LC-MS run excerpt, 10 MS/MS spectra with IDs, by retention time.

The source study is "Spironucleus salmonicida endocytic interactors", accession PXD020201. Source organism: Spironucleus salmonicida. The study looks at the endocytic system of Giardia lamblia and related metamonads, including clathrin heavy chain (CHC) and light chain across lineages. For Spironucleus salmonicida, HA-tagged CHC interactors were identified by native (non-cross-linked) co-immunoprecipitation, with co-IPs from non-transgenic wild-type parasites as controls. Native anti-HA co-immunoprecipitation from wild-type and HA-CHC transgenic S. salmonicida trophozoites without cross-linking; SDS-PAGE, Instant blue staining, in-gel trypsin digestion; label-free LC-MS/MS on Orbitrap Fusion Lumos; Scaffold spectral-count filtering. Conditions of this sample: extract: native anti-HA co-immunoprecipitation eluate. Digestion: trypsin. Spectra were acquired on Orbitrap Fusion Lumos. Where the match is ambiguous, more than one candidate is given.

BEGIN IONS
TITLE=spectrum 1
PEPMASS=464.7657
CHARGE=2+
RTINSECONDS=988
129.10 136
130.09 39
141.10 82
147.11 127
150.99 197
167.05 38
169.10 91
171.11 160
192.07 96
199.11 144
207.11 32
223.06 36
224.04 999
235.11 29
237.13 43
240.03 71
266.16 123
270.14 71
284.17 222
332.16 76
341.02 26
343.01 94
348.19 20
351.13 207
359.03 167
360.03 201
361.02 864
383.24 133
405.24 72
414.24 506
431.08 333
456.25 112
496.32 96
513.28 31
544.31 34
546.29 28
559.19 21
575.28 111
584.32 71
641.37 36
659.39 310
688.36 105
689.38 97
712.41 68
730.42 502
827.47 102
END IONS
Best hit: TPAYIVHK 0.99
Peak annotations: 129.10 y1-H2O, 130.09 y1-NH3, 147.11 y1, 171.11 a2, 199.11 b2, 266.16 y2-H2O, 270.14 b3, 284.17 y2, 332.16 PAY internal, 348.19 AYI internal, 383.24 y3, 414.24 y7^2, 456.25 precursor-NH3^2, 496.32 y4, 513.28 YIVH internal, 544.31 PAYIV internal, 546.29 b5, 659.39 y5, 730.42 y6, 827.47 y7

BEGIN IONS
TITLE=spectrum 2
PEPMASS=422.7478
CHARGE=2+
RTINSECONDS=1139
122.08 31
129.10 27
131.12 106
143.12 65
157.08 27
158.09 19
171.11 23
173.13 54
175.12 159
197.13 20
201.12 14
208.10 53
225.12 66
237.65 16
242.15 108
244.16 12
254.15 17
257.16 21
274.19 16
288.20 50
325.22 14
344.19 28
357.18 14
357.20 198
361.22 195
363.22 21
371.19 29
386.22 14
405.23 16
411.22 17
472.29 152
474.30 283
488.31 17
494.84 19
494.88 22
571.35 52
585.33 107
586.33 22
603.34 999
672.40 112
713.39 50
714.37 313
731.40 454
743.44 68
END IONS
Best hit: IQEISVR 0.85 or LQELSVR 0.10
Peak annotations (top candidate): 158.09 y1-NH3, 173.13 IS-CO internal, 175.12 y1, 201.12 IS internal, 225.12 b2-NH3, 237.65 y4^2, 242.15 b2, 257.16 y2-NH3, 274.19 y2, 344.19 y3-NH3, 357.20 y6-H2O^2, 361.22 y3, 371.19 b3, 474.30 y4, 585.33 y5-H2O, 603.34 y5, 713.39 y6-H2O, 714.37 y6-NH3, 731.40 y6

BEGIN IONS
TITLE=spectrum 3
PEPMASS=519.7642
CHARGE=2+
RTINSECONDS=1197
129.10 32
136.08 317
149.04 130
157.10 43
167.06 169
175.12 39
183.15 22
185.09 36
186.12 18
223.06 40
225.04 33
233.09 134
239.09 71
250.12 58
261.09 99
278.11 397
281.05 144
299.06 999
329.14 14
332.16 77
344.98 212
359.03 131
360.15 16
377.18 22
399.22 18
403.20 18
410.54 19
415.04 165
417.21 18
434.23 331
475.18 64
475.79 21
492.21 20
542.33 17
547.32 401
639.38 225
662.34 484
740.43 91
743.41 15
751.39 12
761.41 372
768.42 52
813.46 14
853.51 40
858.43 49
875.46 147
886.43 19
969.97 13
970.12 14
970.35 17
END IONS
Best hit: YNVDIGTTR 0.99
Peak annotations: 136.08 imm Y, 175.12 y1, 250.12 a2, 261.09 b2-NH3, 278.11 b2, 329.14 NVD internal, 360.15 b3-NH3, 377.18 b3, 417.21 y4-NH3, 434.23 y4, 475.18 b4-NH3, 492.21 b4, 547.32 y5, 662.34 y6, 743.41 y7-H2O, 761.41 y7, 858.43 y8-NH3, 875.46 y8
Likely co-fragmented peptide: SPITPPQVAK/2 at m/z 519.30, with 185.09 b2, 399.22 b4, 542.33 y5, 639.38 y6, 740.43 y7, 853.51 y8

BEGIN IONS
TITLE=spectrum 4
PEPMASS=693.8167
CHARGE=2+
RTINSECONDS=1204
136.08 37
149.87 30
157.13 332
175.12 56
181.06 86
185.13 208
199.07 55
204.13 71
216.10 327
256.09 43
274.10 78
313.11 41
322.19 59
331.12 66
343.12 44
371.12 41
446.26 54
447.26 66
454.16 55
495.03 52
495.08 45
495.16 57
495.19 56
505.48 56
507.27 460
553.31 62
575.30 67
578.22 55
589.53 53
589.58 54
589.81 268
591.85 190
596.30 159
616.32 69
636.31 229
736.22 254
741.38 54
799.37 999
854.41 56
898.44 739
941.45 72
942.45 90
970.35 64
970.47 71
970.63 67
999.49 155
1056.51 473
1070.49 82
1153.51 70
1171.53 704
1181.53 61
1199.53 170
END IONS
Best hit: SQDGTVYEGQFR 0.99
Peak annotations: 136.08 imm Y, 175.12 y1, 199.07 b2-NH3, 216.10 b2, 256.09 DGT-H2O internal, 274.10 DGT internal, 313.11 b3-H2O, 322.19 y2, 331.12 b3, 371.12 b4-NH3, 507.27 y4, 636.31 y5, 799.37 y6, 898.44 y7, 999.49 y8, 1056.51 y9, 1153.51 y10-H2O, 1171.53 y10

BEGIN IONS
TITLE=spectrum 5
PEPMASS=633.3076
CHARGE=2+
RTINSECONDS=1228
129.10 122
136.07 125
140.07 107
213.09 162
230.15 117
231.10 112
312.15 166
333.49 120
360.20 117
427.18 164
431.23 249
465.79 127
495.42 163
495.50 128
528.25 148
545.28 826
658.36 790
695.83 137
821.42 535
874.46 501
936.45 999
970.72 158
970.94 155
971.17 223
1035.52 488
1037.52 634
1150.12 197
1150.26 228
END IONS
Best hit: ETVDYLNAQGR 0.99
Peak annotations: 136.07 imm Y, 213.09 b2-H2O, 231.10 b2, 312.15 b3-H2O, 360.20 y3, 427.18 b4-H2O, 431.23 y4, 528.25 y5-NH3, 545.28 y5, 658.36 y6, 821.42 y7, 936.45 y8, 1035.52 y9

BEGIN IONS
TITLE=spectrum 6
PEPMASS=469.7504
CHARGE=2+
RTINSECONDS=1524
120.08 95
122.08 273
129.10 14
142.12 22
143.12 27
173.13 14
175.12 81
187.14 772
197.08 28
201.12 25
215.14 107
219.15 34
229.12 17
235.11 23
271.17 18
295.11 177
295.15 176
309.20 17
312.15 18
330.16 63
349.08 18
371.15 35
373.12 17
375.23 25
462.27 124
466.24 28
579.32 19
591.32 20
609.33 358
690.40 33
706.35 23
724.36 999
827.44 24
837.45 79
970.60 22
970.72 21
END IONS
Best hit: TLDFSSIR 0.99
Peak annotations: 120.08 imm F, 173.13 SI-CO internal, 175.12 y1, 187.14 a2, 201.12 SI internal, 215.14 b2, 229.12 LD internal, 235.11 FS internal, 271.17 y2-NH3, 312.15 b3-H2O, 330.16 b3, 375.23 y3, 462.27 y4, 591.32 y5-H2O, 609.33 y5, 706.35 y6-H2O, 724.36 y6

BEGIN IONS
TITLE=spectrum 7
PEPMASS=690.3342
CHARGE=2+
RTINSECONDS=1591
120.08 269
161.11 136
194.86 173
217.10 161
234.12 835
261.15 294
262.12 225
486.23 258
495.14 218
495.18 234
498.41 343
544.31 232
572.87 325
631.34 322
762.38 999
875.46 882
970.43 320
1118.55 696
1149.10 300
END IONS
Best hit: NFNEIMELQNK 0.99
Peak annotations: 120.08 imm F, 234.12 a2, 261.15 y2, 262.12 b2, 631.34 y5, 762.38 y6, 875.46 y7, 1118.55 y9

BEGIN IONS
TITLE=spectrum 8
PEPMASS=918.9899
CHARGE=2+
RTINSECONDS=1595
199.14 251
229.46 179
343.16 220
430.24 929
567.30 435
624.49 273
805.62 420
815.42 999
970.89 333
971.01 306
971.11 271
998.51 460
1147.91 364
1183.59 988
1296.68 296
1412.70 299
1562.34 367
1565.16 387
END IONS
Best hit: VVLNDIGQFAVNHPTGR 0.90
Peak annotations: 199.14 b2, 343.16 LND internal, 430.24 y4, 567.30 y5, 998.51 y9, 1183.59 y11, 1296.68 y12

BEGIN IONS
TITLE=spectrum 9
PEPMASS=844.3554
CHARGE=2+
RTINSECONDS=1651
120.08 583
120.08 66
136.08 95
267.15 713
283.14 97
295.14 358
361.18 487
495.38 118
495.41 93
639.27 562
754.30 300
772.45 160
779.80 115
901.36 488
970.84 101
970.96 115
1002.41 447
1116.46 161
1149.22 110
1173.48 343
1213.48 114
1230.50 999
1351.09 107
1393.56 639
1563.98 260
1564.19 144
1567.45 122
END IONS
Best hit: FFYGGNTFDYDGER 0.99
Peak annotations: 120.08 imm F, 136.08 imm Y, 267.15 a2, 295.14 b2, 361.18 y3, 639.27 y5, 754.30 y6, 901.36 y7, 1002.41 y8, 1116.46 y9, 1173.48 y10, 1213.48 y11-NH3, 1230.50 y11, 1393.56 y12

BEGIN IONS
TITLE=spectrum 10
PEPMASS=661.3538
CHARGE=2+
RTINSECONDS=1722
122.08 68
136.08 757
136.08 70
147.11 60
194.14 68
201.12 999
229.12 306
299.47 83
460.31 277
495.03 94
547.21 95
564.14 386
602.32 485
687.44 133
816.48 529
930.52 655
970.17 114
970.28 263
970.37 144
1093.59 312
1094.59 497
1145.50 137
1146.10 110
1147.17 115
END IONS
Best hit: DLYNENLSLIK 0.99
Peak annotations: 136.08 imm Y, 147.11 y1, 201.12 a2, 229.12 b2, 460.31 y4, 687.44 y6, 816.48 y7, 930.52 y8, 1093.59 y9